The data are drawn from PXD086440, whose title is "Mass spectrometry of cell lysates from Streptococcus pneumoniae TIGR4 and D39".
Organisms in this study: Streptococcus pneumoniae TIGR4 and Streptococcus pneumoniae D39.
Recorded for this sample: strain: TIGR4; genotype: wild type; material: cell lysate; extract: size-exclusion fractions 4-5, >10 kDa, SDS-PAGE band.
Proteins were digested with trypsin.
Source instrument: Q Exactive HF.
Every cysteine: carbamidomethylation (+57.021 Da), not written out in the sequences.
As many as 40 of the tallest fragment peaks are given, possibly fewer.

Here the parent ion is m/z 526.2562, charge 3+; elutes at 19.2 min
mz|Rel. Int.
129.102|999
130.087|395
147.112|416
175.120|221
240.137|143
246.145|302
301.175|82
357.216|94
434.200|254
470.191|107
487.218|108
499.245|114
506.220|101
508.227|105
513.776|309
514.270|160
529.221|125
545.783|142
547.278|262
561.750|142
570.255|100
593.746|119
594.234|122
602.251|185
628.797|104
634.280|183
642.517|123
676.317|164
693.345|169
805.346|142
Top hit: KQDDM(+15.99)RHEFQVK
Probability correct: 60%
Observed mass: 1575.747 Da
Fragment matches:
129.10 y_1-H2O
130.09 y_1-NH3
147.11 y_1
240.14 b_2-NH3
357.22 y_3-NH3
470.19 b_4-NH3
487.22 b_4
513.78 y_8-CH4SO++
545.78 y_8++
570.26 b_5-CH4SO
593.75 b_9-NH3++